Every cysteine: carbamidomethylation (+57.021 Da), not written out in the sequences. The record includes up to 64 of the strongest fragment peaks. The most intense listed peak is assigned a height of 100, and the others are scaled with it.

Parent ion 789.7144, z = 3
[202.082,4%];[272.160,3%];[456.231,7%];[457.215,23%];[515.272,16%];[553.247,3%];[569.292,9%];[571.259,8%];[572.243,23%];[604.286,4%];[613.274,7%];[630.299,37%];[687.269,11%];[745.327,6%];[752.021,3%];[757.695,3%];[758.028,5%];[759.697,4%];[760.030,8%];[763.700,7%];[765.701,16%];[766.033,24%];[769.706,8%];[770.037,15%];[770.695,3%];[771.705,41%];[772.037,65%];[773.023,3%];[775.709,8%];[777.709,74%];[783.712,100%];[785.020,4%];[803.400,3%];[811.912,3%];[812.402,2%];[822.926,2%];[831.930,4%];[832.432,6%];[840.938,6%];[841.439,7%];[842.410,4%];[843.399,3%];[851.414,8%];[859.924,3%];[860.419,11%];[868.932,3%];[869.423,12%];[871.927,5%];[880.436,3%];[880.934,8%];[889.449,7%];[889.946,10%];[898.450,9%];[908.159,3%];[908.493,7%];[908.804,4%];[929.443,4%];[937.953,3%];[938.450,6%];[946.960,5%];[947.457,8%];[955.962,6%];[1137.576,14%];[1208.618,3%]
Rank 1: RNADDDRIPRRGAEDDRGPW (prob. 90%)
Modified residues: none | Error: -0.4 ppm | Share of listed intensity explained: 46% | Cleavages seen: 6 of 19 | Source protein: Eukaryotic translation initiation factor 3 subunit A (EIF3A, Q14152) | Measured neutral mass: 2366.121 Da
Fragment assignments: 457.215 b4, 515.272 y4, 571.259 y10-NH3 2+, 572.243 b5, 613.274 y5-NH3, 630.299 y5, 687.269 b6, 745.327 y6, 783.712 precursor-H2O 3+, 803.400 b14-NH3 2+, 811.912 b14 2+, 831.930 y14-H2O 2+, 832.432 y14-NH3 2+, 840.938 y14 2+, 841.439 y14 2+ 13C, 860.419 b15-H2O 2+, 869.423 b15 2+, 889.449 y15-H2O 2+, 889.946 y15-NH3 2+, 898.450 y15 2+, 938.450 b8-H2O, 946.960 y16-H2O 2+, 947.457 y16-NH3 2+, 955.962 y16 2+

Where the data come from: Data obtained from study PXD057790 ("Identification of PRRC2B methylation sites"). Taxon: Homo sapiens. Recorded for this sample: strain: HEK 293T; extract: chymotrypsin digest. Enzymatic digestion was performed using chymotrypsin. Instrument: Q Exactive, HCD.